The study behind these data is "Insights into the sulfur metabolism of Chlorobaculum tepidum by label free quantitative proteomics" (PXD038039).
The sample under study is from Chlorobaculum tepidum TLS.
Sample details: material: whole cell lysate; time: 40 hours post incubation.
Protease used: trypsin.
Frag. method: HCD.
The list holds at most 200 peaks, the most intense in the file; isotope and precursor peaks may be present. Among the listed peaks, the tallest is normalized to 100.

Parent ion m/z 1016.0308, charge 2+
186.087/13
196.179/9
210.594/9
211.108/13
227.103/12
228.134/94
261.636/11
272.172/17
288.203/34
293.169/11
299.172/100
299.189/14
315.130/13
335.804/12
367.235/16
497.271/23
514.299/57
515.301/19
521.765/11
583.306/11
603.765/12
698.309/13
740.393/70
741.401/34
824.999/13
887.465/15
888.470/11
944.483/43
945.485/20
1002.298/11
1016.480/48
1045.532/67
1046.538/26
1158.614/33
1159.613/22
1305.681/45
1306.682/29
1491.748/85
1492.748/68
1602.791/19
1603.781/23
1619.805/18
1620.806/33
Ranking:
1. LNALQGEFLTGFPEPELR	very high, 99%
Mods: none | Elemental formula: C93H143N23O28 | Error: -0.1 ppm | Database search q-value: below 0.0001 | Measured neutral mass: 2030.047 Da
Peak identities:
- internal-NA, 186.087
- b2-NH3, 211.108
- internal-PE, 227.103
- b2, 228.134
- y2, 288.203
- b3, 299.172
- internal-QGE, 315.130
- y4-NH3, 497.271
- y4, 514.299
- y4 isotope, 515.301
- y6, 740.393
- y6 isotope, 741.401
- y7, 887.465
- y7 isotope, 888.470
- y8, 944.483
- y8 isotope, 945.485
- y9, 1045.532
- y9 isotope, 1046.538
- y10, 1158.614
- y10 isotope, 1159.613
- y11, 1305.681
- y11 isotope, 1306.682
- y13, 1491.748
- y13 isotope, 1492.748
- y14-NH3, 1602.791
- y14-NH3 isotope, 1603.781
- y14, 1619.805
- y14 isotope, 1620.806